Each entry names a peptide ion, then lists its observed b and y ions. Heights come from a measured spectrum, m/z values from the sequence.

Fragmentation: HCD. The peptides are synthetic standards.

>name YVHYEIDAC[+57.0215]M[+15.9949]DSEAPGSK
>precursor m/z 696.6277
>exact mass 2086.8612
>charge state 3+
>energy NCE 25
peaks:
234.145:0.026 y2
291.166:0.077 y3
388.219:1.000 y4
400.198:0.103 b3
459.256:0.308 y5
460.711:0.103 b7^2+
469.200:0.282 y9^2+
496.230:0.179 b8^2+
549.216:0.487 y10^2+
563.261:0.077 b4
576.245:0.103 b9^2+
584.734:0.128 y11^2+
588.299:0.231 y6
649.763:0.026 b10^2+
692.304:0.179 b5
698.790:0.026 y13^2+
707.276:0.231 b11^2+
750.792:0.103 b12^2+
790.358:0.872 y8
805.388:0.256 b6
815.313:0.103 b13^2+
850.832:0.154 b14^2+
920.415:0.385 b7
937.393:0.513 y9
991.452:0.564 b8
1097.424:0.077 y10
1151.483:0.256 b9

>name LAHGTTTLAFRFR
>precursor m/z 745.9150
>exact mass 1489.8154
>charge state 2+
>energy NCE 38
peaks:
175.119:0.640 y1
185.128:0.050 b2
322.187:0.870 y2
379.209:0.140 b4
478.288:0.060 y3
480.257:0.140 b5
556.814:0.050 y9^2+
585.325:0.240 y10^2+
625.357:0.060 y4
653.854:1.000 y11^2+
682.352:0.070 b7
689.373:0.320 y12^2+
696.394:0.070 y5
809.478:0.100 y6
866.473:0.070 b9
910.526:0.140 y7
1011.573:0.190 y8
1013.541:0.300 b10
1112.621:0.140 y9
1169.643:0.470 y10

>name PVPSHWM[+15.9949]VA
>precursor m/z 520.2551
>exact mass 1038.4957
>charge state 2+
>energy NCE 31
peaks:
189.123:0.040 y2
197.128:0.490 b2
352.679:0.060 b6^2+
422.195:0.060 y7^2+
426.197:0.050 b7^2+
522.238:0.070 y4
659.297:0.100 y5
746.329:0.040 y6
843.382:1.000 y7
942.450:0.040 y8

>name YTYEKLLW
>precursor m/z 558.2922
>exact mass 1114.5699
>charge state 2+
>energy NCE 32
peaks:
205.097:1.000 y1
265.118:0.700 b2
318.181:0.150 y2
557.224:0.080 b4
559.360:0.340 y4
685.319:0.060 b5
688.403:0.310 y5
798.403:0.380 b6
851.466:0.650 y6
911.487:0.170 b7
952.514:0.240 y7

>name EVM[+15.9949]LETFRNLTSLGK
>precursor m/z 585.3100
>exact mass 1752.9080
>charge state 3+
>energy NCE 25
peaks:
147.113:0.040 y1
204.134:0.050 y2
229.118:0.140 b2
317.218:0.020 y3
376.154:0.030 b3
404.250:0.040 y4
444.767:0.060 y8^2+
505.298:0.090 y5
518.301:0.110 y9^2+
568.825:0.600 y10^2+
618.382:0.010 y6
633.346:0.880 y11^2+
689.888:1.000 y12^2+
732.425:0.050 y7
763.406:0.590 y13^2+

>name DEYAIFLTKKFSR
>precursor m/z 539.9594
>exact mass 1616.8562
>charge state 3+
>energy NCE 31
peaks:
175.119:0.020 y1
245.077:0.510 b2
262.151:0.020 y2
333.208:0.020 y5^2+
383.732:0.050 y6^2+
408.140:0.080 b3
409.219:0.060 y3
440.274:0.110 y7^2+
479.177:0.050 b4
513.808:0.440 y8^2+
537.314:0.120 y4
570.350:0.490 y9^2+
605.869:0.770 y10^2+
665.409:0.080 y5
687.401:1.000 y11^2+
751.922:0.010 y12^2+
766.457:0.180 y6
879.541:0.100 y7
1026.609:0.100 y8
1139.693:0.020 y9

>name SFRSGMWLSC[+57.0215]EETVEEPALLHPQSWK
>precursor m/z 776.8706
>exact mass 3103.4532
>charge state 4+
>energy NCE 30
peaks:
147.113:0.210 y1
333.192:0.060 y2
391.209:0.120 b3
420.224:0.050 y3
426.695:0.120 b7^2+
478.241:0.030 b4
483.237:0.170 b8^2+
526.753:0.120 b9^2+
548.283:0.050 y4
588.830:0.760 y10^2+
645.336:1.000 y5
653.351:0.180 y11^2+
666.303:0.410 b6
717.872:0.370 y12^2+
767.407:0.230 y13^2+
782.394:0.440 y6
817.930:0.270 y14^2+
852.382:0.890 b7
882.452:0.260 y15^2+
895.478:0.280 y7
946.973:0.110 y16^2+
965.466:0.700 b8
1008.562:0.110 y8
1026.988:0.060 y17^2+
1052.498:0.390 b9
1070.504:0.110 y18^2+
1079.600:0.120 y9
1176.652:0.760 y10
1305.695:0.110 y11
1341.571:0.050 b11
1434.738:0.150 y12

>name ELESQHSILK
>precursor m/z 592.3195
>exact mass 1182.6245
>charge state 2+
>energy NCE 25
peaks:
147.113:0.500 y1
243.134:0.417 b2
260.197:0.333 y2
372.177:0.167 b3
406.735:0.250 y7^2+
460.313:0.333 y4
471.256:0.667 y8^2+
527.798:0.333 y9^2+
597.372:0.333 y5
725.430:0.167 y6
812.462:0.667 y7
924.442:0.167 b8
941.505:1.000 y8
1037.526:0.417 b9

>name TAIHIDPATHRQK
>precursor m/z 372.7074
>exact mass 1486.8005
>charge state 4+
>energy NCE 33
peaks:
147.113:0.730 y1
173.092:0.200 b2
275.171:0.060 y2
284.669:0.130 y4^2+
335.193:0.160 y5^2+
370.712:0.070 y6^2+
401.551:0.360 y10^3+
419.238:1.000 y7^2+
423.235:0.040 b4
431.272:0.190 y3
462.925:0.040 y12^3+
476.752:0.110 y8^2+
533.294:0.120 y9^2+
568.331:0.310 y4
601.823:0.110 y10^2+
669.379:0.370 y5
740.416:0.200 y6
837.469:0.270 y7
952.496:0.080 y8

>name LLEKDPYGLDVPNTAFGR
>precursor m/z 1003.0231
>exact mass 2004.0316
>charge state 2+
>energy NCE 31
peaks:
175.119:0.053 y1
227.175:0.347 b2
232.140:0.093 y2
356.218:0.187 b3
379.209:0.093 y3
450.246:0.080 y4
484.313:0.120 b4
551.294:0.040 y5
599.340:1.000 b5
665.337:0.027 y6
696.393:0.027 b6
703.857:0.093 y13^2+
761.370:0.027 y14^2+
762.389:0.827 y7
825.418:0.173 y15^2+
859.456:0.080 b7
861.458:0.626 y8
889.939:0.107 y16^2+
916.477:0.040 b8
946.481:0.013 y17^2+
976.485:0.280 y9
1029.562:0.067 b9
1089.569:0.107 y10
1144.589:0.053 b10
1146.590:0.320 y11
1243.657:0.080 b11
1309.654:0.093 y12
1406.706:0.920 y13
1521.733:0.173 y14